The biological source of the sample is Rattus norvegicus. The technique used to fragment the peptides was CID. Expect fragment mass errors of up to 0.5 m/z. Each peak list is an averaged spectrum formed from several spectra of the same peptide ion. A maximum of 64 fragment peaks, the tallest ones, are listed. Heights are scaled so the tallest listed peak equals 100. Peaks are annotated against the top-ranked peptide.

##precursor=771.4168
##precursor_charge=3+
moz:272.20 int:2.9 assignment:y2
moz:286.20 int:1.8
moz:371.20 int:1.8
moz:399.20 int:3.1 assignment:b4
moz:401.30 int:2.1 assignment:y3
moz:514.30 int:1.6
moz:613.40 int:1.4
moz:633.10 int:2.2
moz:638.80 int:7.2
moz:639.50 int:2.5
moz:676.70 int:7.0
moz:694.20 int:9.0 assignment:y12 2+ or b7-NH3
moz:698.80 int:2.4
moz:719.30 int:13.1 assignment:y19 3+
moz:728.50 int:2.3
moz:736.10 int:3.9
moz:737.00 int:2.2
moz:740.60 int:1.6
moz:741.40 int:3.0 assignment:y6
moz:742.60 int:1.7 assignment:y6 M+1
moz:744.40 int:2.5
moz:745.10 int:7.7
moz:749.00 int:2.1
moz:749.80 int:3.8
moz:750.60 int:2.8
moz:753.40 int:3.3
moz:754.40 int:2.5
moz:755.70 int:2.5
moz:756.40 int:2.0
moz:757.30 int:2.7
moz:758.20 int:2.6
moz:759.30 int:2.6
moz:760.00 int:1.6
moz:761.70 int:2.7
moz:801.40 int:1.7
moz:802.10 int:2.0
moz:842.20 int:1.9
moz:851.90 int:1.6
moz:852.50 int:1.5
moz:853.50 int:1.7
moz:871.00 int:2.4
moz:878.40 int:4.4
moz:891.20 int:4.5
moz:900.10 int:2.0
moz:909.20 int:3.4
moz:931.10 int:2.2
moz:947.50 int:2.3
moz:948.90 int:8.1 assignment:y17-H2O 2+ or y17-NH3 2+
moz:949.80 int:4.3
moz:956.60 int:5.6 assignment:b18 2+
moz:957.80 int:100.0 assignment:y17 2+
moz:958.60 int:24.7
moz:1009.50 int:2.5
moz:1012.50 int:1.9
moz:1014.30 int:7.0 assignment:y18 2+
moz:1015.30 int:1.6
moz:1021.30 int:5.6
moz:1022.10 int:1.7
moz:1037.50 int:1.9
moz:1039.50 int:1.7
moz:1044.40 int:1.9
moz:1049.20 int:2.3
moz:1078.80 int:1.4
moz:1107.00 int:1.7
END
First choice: VGELPNTSQPHLAQVQVLEPR (confident)
Theoretical neutral mass: 2311.2284 Da; Bonds covered: 6 of 20; Protein match: Peroxisomal ATPase PEX6 (Pex6, P54777); Position in protein: 228-248; Protein's organism: Rattus norvegicus